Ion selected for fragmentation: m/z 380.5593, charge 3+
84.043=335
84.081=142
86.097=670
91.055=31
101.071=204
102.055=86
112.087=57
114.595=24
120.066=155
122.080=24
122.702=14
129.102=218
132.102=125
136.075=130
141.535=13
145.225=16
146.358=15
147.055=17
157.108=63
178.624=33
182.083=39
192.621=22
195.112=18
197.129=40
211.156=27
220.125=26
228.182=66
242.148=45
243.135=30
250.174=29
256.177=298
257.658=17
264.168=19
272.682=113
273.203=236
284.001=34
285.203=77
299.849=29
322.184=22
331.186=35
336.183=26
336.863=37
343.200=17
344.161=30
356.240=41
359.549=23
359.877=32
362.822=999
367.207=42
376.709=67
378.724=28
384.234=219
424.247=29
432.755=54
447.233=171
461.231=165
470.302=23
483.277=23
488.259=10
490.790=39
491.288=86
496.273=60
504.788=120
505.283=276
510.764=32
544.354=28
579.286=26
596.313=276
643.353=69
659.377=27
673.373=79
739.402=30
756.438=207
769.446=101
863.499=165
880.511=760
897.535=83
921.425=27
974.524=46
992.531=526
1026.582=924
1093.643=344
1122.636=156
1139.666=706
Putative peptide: RVQPDRKQL (confidence 0.99)
Molecular formula: C48H86N18O14
Intensity explained: 44%
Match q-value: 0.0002
Source protein: Limbic system-associated membrane protein (LSAMP, Q13449)
Residues: 4-12
Taxon: Homo sapiens
Precursor neutral mass: 1138.656 Da
Fragment assignments:
Q-NH3 immonium	84.043
K-NH3 immonium	84.081
L/I immonium	86.097
Q immonium	101.071
R-NH3 immonium	112.087
y1	132.102
b3²⁺	192.621
a2	228.182
y2-H2O	242.148
y2-NH3	243.135
b2	256.177
y4-NH3²⁺	264.168
y4²⁺	272.682
a3	356.240
b3-NH3	367.207
b6²⁺	376.709
y6²⁺	378.724
b3	384.234
y8-H2O²⁺	483.277
b8-NH3²⁺	496.273
b8²⁺	504.788
y4	544.354
b5-NH3	579.286
b5	596.313
y5	659.377
y6-NH3	739.402
y6	756.438
b7	880.511
prec	1139.666

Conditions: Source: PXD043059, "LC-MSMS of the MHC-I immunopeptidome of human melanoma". In terms of species, the sample is from Homo sapiens. Undigested sample; no protease applied. Measurements were performed with orbitrap as the instrument.